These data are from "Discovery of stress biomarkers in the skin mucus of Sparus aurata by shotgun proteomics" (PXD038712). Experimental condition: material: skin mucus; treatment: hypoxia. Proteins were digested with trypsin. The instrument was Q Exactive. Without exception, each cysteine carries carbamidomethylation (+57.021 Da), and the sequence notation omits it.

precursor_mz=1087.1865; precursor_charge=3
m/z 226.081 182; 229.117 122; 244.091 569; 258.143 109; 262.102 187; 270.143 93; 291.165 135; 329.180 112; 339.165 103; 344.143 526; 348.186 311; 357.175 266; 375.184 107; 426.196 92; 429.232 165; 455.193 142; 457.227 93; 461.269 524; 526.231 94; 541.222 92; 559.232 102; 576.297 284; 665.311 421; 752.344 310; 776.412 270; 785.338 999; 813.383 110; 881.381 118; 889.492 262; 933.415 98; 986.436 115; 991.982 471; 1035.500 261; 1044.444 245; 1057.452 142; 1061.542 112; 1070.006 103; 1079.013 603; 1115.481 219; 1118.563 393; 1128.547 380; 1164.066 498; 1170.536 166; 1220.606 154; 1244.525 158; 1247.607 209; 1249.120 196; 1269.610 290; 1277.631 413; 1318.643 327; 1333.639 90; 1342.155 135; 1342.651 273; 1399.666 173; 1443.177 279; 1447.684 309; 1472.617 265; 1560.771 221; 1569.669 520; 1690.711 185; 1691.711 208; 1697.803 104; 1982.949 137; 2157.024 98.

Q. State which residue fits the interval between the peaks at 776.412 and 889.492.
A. The observed gap, 113.080, agrees with the residue mass of leucine or isoleucine (L/I), 113.084.

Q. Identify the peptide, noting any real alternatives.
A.
1) SSSLSDEGGLAVSSPSTHLEAEGGDISLDLGGSK | 0.99

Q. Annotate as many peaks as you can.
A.
244.091,b3-H2O
258.143,internal AVS
262.102,b3
291.165,y3
348.186,y4
357.175,b4-H2O
375.184,b4
429.232,internal DISL
461.269,y5
559.232,b6-H2O
576.297,y6
776.412,y8
889.492,y9
933.415,b10
986.436,b11-H2O
991.982,y20++
1035.500,y21++
1061.542,y11
1070.006,y22-H2O++
1079.013,y22++
1118.563,y12
1128.547,y23++
1164.066,y24++
1220.606,y25++
1247.607,y13
1249.120,y26++
1277.631,y27++
1318.643,y14
1342.155,y28++
1342.651,y28++ isotope
1399.666,y29++
1443.177,y30++
1447.684,y15
1560.771,y16
1982.949,y20
2157.024,y22
Probably co-isolated: IDDIYGDQHLVCTCPPMEAYESPYEEK (3+, m/z 1087.13): b2 229.117, b3 344.143, b4 457.227, y5 665.311, y6 752.344, y7 881.381, y8 1044.444, b9 1057.452, y9 1115.481, b10 1170.536, y10 1244.525, b11 1269.610, y12 1472.617, y13 1569.669, b14 1690.711